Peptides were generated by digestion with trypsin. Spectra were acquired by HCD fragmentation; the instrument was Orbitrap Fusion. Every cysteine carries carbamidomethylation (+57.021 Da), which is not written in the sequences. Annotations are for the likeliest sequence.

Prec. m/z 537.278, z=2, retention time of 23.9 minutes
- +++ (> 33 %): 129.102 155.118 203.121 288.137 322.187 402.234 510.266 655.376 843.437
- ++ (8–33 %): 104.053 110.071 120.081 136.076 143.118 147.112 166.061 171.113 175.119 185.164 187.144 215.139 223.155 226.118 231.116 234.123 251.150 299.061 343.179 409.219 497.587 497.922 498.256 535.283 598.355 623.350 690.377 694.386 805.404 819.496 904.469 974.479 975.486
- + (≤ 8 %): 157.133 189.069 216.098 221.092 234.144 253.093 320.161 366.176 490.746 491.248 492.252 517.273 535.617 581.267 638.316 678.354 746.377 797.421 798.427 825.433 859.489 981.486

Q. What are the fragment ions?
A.
  147.11 y1+ +K
  234.14 y2+ +S
  402.23 y4+ +PA
  598.36 y6+ +PV
  655.38 y7+ +G
  843.44 y9+ +GM
  974.48 y10+ +M
  231.12 b2+ +VM
  288.14 b3+ +G
  129.10 y1-H2O+
  825.43 y9-H2O+
  203.12 a2+
  104.05 M immonium

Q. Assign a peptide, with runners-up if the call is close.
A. VMGMGPVPASK
P(correct): 99%
Competing matches: none close

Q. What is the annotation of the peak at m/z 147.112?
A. m/z 147.112 is assigned as y1+, that is, the last residue (K), charge 1+.